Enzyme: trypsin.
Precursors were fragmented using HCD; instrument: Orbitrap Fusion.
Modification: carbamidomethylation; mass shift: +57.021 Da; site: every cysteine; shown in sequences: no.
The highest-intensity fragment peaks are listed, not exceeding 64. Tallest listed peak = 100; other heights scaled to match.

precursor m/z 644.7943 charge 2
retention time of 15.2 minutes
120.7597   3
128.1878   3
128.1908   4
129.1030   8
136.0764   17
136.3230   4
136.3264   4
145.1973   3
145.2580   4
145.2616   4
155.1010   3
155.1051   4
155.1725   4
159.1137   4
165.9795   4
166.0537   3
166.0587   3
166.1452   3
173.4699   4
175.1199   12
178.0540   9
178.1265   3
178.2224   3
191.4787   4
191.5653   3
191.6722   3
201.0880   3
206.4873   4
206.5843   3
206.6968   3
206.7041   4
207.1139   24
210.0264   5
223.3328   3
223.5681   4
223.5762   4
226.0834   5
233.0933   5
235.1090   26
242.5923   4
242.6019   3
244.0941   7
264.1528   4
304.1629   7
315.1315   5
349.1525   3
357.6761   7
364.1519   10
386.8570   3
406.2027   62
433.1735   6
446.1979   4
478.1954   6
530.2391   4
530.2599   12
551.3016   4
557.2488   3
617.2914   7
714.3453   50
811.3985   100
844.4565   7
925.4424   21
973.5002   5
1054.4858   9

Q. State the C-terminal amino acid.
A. R (arginine).

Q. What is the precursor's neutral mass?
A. The neutral mass is 1287.574 Da, from (m/z − 1.00728) × 2.

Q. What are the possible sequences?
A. YAENPPSPEER
Est. probability: 99%
Alternatives: none close

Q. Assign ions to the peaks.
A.
immonium Y: 136.0764
y_1: 175.1199
int. AE: 201.0880
a_2: 207.1139
int. EN-18: 226.0834
b_2: 235.1090
int. EN: 244.0941
y_2: 304.1629
int. AEN: 315.1315
y_6^2: 357.6761
b_3: 364.1519
y_7^2: 406.2027
b_4: 478.1954
y_4: 530.2599
y_5: 617.2914
y_6: 714.3453
y_7: 811.3985
y_8: 925.4424
y_9: 1054.4858

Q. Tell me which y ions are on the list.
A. y1, y2, y4, y5, y6, y7, y8 and y9.

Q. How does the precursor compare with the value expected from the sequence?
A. The computed m/z is 644.7938; the error is therefore +0.7 ppm.